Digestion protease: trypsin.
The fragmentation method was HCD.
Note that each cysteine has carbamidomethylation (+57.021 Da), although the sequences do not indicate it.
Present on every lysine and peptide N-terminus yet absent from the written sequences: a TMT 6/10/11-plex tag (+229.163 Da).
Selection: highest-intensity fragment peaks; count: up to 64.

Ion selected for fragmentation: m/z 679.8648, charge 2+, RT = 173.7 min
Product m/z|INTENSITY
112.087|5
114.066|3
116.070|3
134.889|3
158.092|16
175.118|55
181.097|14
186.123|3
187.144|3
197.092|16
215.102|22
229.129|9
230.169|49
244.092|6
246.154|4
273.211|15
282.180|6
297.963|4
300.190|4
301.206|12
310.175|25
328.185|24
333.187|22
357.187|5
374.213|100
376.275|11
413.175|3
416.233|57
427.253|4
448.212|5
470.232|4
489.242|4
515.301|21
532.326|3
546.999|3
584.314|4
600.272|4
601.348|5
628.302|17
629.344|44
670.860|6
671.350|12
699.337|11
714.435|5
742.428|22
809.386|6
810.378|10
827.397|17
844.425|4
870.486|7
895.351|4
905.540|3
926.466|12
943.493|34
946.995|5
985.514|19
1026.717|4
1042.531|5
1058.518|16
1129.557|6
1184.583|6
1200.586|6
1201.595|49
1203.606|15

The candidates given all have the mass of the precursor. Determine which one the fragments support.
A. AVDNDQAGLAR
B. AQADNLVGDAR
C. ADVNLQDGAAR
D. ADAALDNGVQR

Option C, ADVNLQDGAAR. Tally of matched b and y ions: 7 for A, 4 for B, 15 for C and 5 for D.

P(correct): 99%
Matched peaks: {"175.118": "y1", "246.154": "y2", "374.213": "y4", "489.242": "y5", "844.425": "y8", "943.493": "y9", "1058.518": "y10", "301.206": "b1", "416.233": "b2", "515.301": "b3", "629.344": "b4", "742.428": "b5", "870.486": "b6", "985.514": "b7", "1042.531": "b8", "158.092": "y1-NH3", "229.129": "y2-NH3", "357.187": "y4-NH3", "600.272": "y6-NH3", "827.397": "y8-NH3", "926.466": "y9-NH3", "273.211": "a1", "601.348": "a4", "714.435": "a5", "670.860": "p-H2O++", "671.350": "p-NH3++", "215.102": "internal DV", "244.092": "internal QD", "112.087": "Imm-R-NH3", "230.169": "tag ion"}